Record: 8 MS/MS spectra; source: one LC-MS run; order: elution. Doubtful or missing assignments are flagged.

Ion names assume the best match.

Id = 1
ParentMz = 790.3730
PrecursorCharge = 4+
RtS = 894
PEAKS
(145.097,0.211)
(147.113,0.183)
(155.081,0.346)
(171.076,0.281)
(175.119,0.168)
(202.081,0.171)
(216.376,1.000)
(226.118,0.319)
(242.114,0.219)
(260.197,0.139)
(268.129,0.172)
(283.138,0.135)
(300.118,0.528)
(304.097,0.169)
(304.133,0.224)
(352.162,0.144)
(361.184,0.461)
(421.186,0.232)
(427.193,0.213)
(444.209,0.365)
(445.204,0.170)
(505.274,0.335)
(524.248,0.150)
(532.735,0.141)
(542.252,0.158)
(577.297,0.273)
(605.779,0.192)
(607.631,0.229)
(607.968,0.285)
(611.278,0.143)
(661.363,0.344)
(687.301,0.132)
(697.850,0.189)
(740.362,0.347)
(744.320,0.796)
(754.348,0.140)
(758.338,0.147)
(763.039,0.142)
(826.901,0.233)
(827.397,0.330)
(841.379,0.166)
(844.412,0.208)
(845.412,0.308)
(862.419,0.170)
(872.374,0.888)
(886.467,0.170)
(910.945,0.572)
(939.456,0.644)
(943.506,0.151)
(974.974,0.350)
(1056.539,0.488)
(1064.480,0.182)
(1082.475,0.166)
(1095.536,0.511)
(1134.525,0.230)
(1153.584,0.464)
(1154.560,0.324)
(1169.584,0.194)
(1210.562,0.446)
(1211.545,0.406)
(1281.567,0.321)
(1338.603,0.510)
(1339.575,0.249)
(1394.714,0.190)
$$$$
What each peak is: none
Best hit: no reliable match
Neutral mass: 3157.463 Da

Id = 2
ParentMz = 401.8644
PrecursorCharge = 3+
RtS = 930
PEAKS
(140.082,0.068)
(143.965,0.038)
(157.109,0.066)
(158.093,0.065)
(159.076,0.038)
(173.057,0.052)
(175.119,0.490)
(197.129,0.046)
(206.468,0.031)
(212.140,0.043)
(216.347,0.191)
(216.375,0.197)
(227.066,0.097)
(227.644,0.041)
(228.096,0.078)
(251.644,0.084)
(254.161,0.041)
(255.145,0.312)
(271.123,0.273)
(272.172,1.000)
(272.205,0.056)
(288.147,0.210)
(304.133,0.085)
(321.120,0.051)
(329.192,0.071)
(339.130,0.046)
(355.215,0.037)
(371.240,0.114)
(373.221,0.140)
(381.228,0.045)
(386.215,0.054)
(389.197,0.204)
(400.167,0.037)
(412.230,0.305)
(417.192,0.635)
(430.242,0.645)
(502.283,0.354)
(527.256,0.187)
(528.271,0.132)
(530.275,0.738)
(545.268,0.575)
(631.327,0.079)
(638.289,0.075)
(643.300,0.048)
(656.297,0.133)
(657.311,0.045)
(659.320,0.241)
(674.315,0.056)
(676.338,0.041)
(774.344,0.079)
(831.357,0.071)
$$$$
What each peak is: y1 +R at 175.12 | y2 +P at 272.17 | y3 +T at 373.22 | y4 +G at 430.24 | y5 +D at 545.27 | y6 +E at 674.32 | b2 +MR at 288.15 | b3 +E at 417.19 | b4 +L at 530.28 | b5 +E at 659.32 | b6 +D at 774.34 | b7 +G at 831.36 | y1-H2O at 157.11 | y1-NH3 at 158.09 | y2-H2O at 254.16 | y2-NH3 at 255.15 | y4-H2O at 412.23 | y5-H2O at 527.26 | y6-H2O at 656.30 | b2-NH3 at 271.12 | b3-NH3 at 400.17 | a3 at 389.20 | a4 at 502.28 | a5 at 631.33 | int GT at 159.08 | int DG at 173.06
Best hit: MRELEDGTPR [99%]
Modifications: none
Precursor error: -0.0 ppm
Neutral mass: 1202.571 Da

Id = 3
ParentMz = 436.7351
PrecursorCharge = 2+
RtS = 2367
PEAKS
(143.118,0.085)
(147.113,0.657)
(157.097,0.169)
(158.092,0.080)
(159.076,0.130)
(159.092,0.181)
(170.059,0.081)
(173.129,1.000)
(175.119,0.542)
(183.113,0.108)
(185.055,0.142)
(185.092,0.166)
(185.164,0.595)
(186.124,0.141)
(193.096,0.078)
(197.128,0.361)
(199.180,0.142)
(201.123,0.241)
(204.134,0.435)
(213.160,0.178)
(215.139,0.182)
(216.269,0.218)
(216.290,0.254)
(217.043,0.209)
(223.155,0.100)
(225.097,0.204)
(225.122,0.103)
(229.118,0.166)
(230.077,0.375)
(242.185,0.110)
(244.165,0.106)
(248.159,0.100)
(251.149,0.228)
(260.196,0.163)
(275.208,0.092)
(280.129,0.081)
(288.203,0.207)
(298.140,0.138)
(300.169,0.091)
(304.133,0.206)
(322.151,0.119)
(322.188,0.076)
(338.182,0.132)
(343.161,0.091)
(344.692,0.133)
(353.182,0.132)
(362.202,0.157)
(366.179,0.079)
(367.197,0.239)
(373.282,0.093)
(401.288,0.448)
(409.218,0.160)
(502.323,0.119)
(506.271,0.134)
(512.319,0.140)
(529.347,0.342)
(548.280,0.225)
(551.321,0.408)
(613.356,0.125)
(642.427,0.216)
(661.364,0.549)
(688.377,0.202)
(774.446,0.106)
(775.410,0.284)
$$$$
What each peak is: y1 +K at 147.11 | y2 +G at 204.13 | y3 +Y at 367.20 | y5 +LA at 551.32 | y6 +H at 688.38 | y6^2+ at 344.69 | y7 +S at 775.41 | b2 +PS at 185.09 | b3 +H at 322.15 | b5 +LA at 506.27 | y2-H2O at 186.12 | a2 at 157.10 | int HLA at 322.19 | int SHL at 338.18 | int SHLA at 409.22
Best hit: PSHLAYGK [98%]
Modifications: none
Precursor error: +0.5 ppm
Protein match: Peptidyl-prolyl cis-trans isomerase FKBP11 (FKBP11, Q2YDL5)
Neutral mass: 871.456 Da

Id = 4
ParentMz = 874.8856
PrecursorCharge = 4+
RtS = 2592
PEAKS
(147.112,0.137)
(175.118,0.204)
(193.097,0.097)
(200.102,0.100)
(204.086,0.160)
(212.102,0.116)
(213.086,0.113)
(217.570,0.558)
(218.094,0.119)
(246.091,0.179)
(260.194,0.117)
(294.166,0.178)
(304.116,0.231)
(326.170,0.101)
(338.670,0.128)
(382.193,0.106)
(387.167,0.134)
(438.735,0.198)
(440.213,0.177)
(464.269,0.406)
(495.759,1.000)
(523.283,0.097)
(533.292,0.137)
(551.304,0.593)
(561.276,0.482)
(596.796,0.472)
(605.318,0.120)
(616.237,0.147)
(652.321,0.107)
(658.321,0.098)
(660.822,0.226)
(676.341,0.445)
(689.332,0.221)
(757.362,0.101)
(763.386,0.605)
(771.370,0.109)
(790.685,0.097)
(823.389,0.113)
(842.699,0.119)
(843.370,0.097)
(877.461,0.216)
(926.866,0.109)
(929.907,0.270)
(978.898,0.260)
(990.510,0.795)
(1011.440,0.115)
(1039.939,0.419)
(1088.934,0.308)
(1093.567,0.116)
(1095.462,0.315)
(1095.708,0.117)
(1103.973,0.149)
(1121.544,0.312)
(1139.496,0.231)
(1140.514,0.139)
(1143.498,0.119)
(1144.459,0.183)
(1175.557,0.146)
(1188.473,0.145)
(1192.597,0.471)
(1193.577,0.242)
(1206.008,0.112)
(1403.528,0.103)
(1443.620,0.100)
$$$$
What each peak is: y1 +R at 175.12 | y6 at 676.34 | y6^2+ at 338.67 | y12^2+ at 658.32 | y17^2+ at 978.90 | y19^2+ +GY at 1088.93 | y21^2+ +AQ at 1188.47 | b2 +RH at 294.17 | b4 +GL at 464.27 | b5 +S at 551.30 | b7 +PD at 763.39 | b7^2+ at 382.19 | b8^2+ +L at 438.74 | b9 +N at 990.51 | b9^2+ at 495.76 | b10 +M at 1121.54 | b10^2+ at 561.28 | b11 +A at 1192.60 | b11^2+ at 596.80 | b12^2+ +Q at 660.82 | b13^2+ +G at 689.33 | y14-H3PO4^2+ at 757.36 | y16-NH3^2+ at 926.87 | y17-H3PO4^2+ at 929.91 | y18-H3PO4^2+ at 1011.44 | y19-H3PO4^2+ at 1039.94 | y20-H3PO4^2+ at 1103.97 | y20-NH3^2+ at 1144.46 | y21-H3PO4^2+ at 1139.50 | b5-H2O at 533.29 | b11-NH3 at 1175.56 | b12-NH3^2+ at 652.32 | int AQ at 200.10 | int PD at 213.09 | int NM-CO at 218.09 | int NM at 246.09 | int PDL at 326.17 | int PDLN at 440.21
Best hit: RHGLSPDLNMAQGYSEES[Phospho]EEERGPAPGPSYR [80%]; RHGLSPDLNMAQGYS[Phospho]EESEEERGPAPGPSYR [15%]
The site of the modification is ambiguous.
Protein match: Secretogranin-1 (CHGB, P23389)
Neutral mass: 3495.513 Da

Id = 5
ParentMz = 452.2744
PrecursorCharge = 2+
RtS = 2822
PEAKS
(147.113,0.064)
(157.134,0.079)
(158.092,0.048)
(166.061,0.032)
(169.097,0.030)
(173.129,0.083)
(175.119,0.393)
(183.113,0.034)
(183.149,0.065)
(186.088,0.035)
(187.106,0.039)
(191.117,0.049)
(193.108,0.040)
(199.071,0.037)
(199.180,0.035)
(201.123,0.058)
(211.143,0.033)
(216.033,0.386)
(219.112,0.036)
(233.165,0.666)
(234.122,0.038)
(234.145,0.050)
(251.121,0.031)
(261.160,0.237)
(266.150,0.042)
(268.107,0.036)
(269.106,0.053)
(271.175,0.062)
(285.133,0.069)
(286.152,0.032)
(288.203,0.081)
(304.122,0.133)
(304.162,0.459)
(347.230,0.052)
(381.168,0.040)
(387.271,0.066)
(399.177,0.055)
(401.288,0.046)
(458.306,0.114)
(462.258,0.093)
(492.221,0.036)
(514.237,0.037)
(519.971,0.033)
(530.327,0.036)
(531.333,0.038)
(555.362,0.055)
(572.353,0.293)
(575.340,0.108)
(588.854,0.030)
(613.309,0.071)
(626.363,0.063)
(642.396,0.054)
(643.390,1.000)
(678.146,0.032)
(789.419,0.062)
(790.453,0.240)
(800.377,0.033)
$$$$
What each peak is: y1 +R at 175.12 | y2 +L at 288.20 | y3 +V at 387.27 | y4 +A at 458.31 | y5 +N at 572.35 | y6 +A at 643.39 | y7 +F at 790.45 | b2 +LF at 261.16 | y1-NH3 at 158.09 | y2-NH3 at 271.18 | y6-NH3 at 626.36 | a2 at 233.17 | int AN at 186.09 | int FA-CO at 191.12 | int FA at 219.11
Best hit: LFANAVLR [99%]
Modifications: none
Precursor error: +0.5 ppm
Neutral mass: 902.534 Da

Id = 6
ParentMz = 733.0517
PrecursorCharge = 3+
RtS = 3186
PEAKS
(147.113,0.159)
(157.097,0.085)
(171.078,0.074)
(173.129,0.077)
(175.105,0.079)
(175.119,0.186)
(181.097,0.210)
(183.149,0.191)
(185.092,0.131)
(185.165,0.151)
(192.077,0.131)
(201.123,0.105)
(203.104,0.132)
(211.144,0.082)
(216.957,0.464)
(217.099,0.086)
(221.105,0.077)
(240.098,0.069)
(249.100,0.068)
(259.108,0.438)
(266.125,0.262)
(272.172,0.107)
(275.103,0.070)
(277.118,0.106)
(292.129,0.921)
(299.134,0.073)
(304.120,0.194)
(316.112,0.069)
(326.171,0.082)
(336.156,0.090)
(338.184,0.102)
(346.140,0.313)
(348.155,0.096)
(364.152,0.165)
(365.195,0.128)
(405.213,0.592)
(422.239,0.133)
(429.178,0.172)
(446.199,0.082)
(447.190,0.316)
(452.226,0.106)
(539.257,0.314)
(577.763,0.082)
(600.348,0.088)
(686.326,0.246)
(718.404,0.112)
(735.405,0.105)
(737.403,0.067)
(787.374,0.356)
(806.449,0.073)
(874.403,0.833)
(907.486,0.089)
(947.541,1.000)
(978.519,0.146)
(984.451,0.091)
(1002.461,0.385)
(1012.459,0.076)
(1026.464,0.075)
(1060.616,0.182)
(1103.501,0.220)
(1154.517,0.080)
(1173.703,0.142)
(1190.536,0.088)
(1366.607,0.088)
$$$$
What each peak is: y1 +K at 147.11 | y4 +GAF at 422.24 | y7 +VVD at 735.41 | y8 +A at 806.45 | y9 +T at 907.49 | y10 +A at 978.52 | b2 +[Carbamidomethyl]-AH at 266.13 | b3 +V at 365.20 | b7 at 718.40 | y4-NH3 at 405.21
Best hit: [Carbamidomethyl]-AHVGKPAPEFQATAVVDGAFK [25%]; AH[Carbamidomethyl]VGKPAPEFQATAVVDGAFK [10%]
The site of the modification is ambiguous.
Neutral mass: 2196.133 Da

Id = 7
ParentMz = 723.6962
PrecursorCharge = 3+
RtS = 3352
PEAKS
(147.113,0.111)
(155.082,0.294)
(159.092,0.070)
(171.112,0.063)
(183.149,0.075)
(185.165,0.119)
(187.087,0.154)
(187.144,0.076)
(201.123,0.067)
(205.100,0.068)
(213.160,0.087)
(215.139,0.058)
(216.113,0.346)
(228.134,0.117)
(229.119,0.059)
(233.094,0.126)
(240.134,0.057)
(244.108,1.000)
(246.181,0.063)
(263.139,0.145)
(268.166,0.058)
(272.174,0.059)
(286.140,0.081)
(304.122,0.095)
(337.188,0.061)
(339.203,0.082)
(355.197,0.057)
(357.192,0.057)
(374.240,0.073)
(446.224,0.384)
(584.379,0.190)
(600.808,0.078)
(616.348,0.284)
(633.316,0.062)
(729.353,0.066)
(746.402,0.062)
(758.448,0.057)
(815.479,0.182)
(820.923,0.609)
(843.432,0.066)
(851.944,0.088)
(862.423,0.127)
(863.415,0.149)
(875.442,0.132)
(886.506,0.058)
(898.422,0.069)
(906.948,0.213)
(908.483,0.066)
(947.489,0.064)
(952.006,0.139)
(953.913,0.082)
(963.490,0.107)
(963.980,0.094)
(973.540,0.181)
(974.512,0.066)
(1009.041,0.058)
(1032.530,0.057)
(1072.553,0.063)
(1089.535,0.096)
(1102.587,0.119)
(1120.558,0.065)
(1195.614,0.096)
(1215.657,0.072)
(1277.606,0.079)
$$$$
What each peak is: y1 +K at 147.11 | y4 +P[Oxidation]GE at 446.22 | y10 at 1032.53 | y16^2+ at 820.92 | y18^2+ +GD at 906.95 | y19^2+ +I at 963.49 | b2 +GW at 244.11 | b3 +I at 357.19 | b17^2+ at 862.42 | a2 at 216.11 | int IGD at 286.14 | imm. W at 159.09
Best hit: GWIGDP[Oxidation]GPQGRP[Oxidation]GVFGLP[Oxidation]GEK [35%]
Neutral mass: 2168.067 Da

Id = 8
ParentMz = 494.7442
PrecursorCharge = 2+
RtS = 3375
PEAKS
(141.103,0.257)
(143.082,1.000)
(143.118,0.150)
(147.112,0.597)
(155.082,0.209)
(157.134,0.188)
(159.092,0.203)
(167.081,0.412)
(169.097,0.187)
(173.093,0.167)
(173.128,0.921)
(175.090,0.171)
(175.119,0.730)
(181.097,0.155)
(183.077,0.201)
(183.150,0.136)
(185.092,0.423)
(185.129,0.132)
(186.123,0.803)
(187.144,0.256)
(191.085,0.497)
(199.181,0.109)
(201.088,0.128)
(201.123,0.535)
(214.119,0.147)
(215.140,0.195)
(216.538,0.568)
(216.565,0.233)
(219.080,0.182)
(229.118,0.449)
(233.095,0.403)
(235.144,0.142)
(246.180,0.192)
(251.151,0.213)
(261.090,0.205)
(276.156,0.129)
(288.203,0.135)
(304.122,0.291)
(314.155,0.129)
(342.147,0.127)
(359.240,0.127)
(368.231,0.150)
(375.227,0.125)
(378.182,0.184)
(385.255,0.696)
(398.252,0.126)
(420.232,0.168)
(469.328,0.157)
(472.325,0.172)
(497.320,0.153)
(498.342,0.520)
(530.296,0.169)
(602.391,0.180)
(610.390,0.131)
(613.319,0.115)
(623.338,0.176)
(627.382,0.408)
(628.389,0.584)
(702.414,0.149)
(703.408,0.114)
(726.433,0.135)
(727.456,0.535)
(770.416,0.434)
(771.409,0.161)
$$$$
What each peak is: y1 +K at 147.11 | y2 +E at 276.16 | y3 +V at 375.23 | y5 +TF at 623.34 | y6 +F at 770.42 | b2 +SM at 219.08 | a2 at 191.09
Best hit: SMFTFVEK [70%]
Neutral mass: 987.474 Da

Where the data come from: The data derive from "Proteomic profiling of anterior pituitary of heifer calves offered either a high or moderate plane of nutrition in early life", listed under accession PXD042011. Sample: Bos taurus. The study asks how an enhanced plane of nutrition in early life affects the anterior pituitary proteome of heifer calves. Calves were fed a high or moderate plane of nutrition from 3 to 21 weeks of age. Anterior pituitary tissue was then harvested for label-free proteomics. The sample: material: anterior pituitary; time: 21 weeks of age. The peptides come from proteins digested with trypsin. Acquired on Q Exactive HF with HCD.